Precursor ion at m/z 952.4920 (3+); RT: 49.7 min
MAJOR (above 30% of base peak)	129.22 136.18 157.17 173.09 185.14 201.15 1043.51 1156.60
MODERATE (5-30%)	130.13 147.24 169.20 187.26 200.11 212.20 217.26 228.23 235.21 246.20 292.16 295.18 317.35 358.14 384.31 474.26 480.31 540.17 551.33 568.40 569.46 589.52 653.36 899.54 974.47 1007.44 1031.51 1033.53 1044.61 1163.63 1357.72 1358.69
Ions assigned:
ion	m/z
y1-18	129.22
Imm-Y	136.18
y1	147.24
a2	157.17
b2	185.14
y3	317.35
y4	480.31
y5	551.33
y8	974.47
b10-18	1033.53
y12	1357.72
y12 M+1	1358.69
Sequence: AIIDATHDLTVGYKPNTAFFEAYGIK
Conf.: 90%
Precursor error: +0.0 ppm; Backbone bonds with an ion: 7 of 25; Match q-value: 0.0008; Measured neutral mass: 2854.454 Da; Order not fixed by the main ion series: A1-I2, I3-K14, P15-A18, F19-E21, G24-I25

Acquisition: This sample is of Flavobacterium sp. 316 origin. The study asks how rhizosphere Flavobacterium acquire phosphorus. The model strain Flavobacterium johnsoniae DSM2064 was grown in triplicate cultures in minimal medium with replete or deplete phosphate, and proteins were analysed by label-free shotgun proteomics. Experimental condition: strain: DSM2064 (UW101); treatment: phosphate replete; dose: 1.4 mM KH2PO4; medium: Minimal A medium with glucose. Protease for the digest: trypsin. Tandem mass spectra were obtained on Orbitrap Fusion ETD. Low-resolution MS/MS; allow 0.5 m/z on fragment masses.